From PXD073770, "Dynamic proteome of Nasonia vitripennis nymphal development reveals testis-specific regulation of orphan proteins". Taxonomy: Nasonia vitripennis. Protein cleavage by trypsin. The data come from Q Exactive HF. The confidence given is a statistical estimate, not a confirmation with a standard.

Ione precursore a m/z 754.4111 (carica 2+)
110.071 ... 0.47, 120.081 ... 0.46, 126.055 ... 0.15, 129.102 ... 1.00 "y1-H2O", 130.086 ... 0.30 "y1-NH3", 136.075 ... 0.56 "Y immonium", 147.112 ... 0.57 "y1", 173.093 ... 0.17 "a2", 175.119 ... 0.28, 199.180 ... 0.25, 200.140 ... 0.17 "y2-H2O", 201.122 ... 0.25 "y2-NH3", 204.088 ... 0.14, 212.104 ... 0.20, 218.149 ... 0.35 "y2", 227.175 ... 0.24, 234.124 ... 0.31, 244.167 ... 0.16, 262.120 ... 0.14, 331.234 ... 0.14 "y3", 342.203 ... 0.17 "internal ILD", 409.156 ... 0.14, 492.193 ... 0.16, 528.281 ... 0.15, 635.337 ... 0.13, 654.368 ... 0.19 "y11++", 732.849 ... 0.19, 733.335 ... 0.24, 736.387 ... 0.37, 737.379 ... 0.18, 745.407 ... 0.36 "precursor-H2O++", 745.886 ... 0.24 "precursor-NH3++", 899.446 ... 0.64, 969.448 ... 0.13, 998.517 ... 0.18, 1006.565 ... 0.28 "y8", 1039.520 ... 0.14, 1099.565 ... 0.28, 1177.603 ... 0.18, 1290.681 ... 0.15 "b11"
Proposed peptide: EATSILDRYQLAK
Conf.: 90%
Other candidates: none in contention
Mods: none; Molecular formula: C66H110N18O22; Theoretical neutral mass: 1506.8042 Da; Intensity explained: 45%; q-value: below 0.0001; Measured neutral mass: 1506.808 Da